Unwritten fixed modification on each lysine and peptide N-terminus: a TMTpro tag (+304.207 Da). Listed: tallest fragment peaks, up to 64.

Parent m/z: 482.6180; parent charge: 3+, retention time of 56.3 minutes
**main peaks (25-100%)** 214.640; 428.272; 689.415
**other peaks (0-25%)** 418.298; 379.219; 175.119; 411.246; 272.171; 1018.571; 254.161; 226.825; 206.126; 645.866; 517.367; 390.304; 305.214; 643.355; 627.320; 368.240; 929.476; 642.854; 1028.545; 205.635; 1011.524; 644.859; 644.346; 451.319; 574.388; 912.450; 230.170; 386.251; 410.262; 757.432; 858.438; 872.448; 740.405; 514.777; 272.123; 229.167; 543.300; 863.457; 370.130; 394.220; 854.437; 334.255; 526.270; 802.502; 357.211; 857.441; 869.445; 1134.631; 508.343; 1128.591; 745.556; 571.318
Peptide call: IVGDLTDPRR [99%]
PTMs: only the fixed ones
Elemental formula: C56[13C]7H109N17[15N]2O19
Precursor error: -0.1 ppm
Matched intensity: 80%
Cleavages seen: 8 of 9
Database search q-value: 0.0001
Protein's organism: Bdellovibrio bacteriovorus
Measured neutral mass: 1444.832 Da
Order not fixed by the main ion series: P8-R9
Identified fragments:
ion	m/z
y1	175.119
y3-NH3^2	206.126
y3^2	214.640
int. PR	254.161
int. VGD	272.123
intact tag	305.214
y6^2	379.219
a1	390.304
y3-H2O	410.262
y3-NH3	411.246
b1	418.298
y3	428.272
y9^2	514.777
b2	517.367
y4-NH3	526.270
y4	543.300
b3	574.388
y5-NH3	627.320
y5	644.346
b4	689.415
y6-NH3	740.405
y6	757.432
b5	802.502
y8-NH3	912.450
y8	929.476
y9-NH3	1011.524
b7	1018.571
y9	1028.545

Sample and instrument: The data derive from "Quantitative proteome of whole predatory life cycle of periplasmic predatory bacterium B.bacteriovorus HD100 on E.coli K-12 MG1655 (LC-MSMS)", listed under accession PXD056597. Organism: Bdellovibrio bacteriovorus HD100. Experimental condition: strain: HD100 and K-12 MG1655; material: cell pellet; genotype: wild type; medium: Ca/HEPES buffer. Digest: trypsin. Data were collected on Orbitrap Fusion Lumos.